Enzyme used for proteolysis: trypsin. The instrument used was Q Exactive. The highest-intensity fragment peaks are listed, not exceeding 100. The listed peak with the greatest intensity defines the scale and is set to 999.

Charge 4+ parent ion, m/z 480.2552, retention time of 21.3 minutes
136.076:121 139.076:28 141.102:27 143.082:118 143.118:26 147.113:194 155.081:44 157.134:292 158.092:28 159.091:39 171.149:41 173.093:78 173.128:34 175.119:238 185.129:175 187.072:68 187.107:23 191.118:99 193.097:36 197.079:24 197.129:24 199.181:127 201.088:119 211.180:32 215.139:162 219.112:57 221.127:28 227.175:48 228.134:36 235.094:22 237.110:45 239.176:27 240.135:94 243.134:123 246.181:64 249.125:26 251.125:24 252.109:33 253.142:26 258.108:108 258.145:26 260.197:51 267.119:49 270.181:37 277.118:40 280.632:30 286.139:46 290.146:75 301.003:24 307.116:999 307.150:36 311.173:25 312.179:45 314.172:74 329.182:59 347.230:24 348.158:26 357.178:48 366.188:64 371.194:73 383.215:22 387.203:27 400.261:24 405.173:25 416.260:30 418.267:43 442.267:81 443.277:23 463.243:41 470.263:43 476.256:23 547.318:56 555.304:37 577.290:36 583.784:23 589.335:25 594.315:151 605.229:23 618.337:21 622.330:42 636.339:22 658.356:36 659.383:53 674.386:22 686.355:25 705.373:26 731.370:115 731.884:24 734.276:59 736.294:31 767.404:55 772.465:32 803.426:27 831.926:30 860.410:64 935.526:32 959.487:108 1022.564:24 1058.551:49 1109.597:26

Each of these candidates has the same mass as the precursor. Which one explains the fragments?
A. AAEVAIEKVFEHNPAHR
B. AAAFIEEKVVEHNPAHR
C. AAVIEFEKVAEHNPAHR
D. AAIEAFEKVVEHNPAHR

Option D.

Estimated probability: 99%
Peak identities: 175.119: y1; 312.179: y2; 383.215: y3; 594.315: y5; 731.370: y6; 366.188: y6(2+); 860.410: y7; 959.487: y8; 1058.551: y9; 658.356: y11(2+); 731.884: y12(2+); 767.404: y13(2+); 831.926: y14(2+); 143.082: b2; 158.092: y1-NH3; 463.243: y4-NH3; 577.290: y5-NH3